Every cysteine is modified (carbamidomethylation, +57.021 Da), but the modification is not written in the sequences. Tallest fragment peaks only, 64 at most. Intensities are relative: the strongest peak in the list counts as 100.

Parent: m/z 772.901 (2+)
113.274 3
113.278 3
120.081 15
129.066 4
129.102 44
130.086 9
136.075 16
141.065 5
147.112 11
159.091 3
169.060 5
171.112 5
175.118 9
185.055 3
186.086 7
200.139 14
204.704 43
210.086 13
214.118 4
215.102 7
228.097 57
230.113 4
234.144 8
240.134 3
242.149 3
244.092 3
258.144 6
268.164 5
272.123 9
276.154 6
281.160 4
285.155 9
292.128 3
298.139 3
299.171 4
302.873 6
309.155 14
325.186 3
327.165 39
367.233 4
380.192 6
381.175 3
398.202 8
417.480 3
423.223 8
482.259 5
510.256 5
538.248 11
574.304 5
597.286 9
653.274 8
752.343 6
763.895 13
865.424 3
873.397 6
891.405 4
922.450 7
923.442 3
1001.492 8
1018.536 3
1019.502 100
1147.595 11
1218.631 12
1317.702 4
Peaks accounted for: 147.112 [y1]; 276.154 [y2]; 423.223 [y3]; 538.248 [y4]; 653.274 [y5]; 752.343 [y6]; 865.424 [y7]; 922.450 [y8]; 1019.502 [y9]; 510.256 [y9^2]; 1147.595 [y10]; 574.304 [y10^2]; 1218.631 [y11]; 1317.702 [y12]; 228.097 [b2]; 327.165 [b3]; 398.202 [b4]; 129.102 [y1-H2O]; 130.086 [y1-NH3]; 258.144 [y2-H2O]; 1001.492 [y9-H2O]; 210.086 [b2-H2O]; 309.155 [b3-H2O]; 380.192 [b4-H2O]; 381.175 [b4-NH3]; 299.171 [a3]; 763.895 [prec-H2O^2]; 171.112 [int. VA]; 200.139 [int. AK]; 214.118 [int. NV]; 215.102 [int. VD]; 268.164 [int. PGL]; 285.155 [int. NVA]; 367.233 [int. PGLV]; 482.259 [int. PGLVD]; 597.286 [int. PGLVDD]; 120.081 [immonium F]
Ranking:
1) (+42.01)-ANVAKPGLVDDFEK, 0.99
Elemental formula: C69H109N17O23; Theoretical neutral mass: 1543.7882 Da; Bonds covered: 12 of 13; Source protein: ATP synthase peripheral stalk subunit d, mitochondrial (Atp5pd, Q9DCX2); Neutral mass: 1543.787 Da

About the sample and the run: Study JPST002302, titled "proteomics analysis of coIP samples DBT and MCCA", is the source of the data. The sample was prepared from Mus musculus. Conditions of this sample: genotype: wild type; treatment: anti-MCCA antibody pull-down. Protein digestion was performed with trypsin. Fragmentation by HCD; spectra measured on Q Exactive.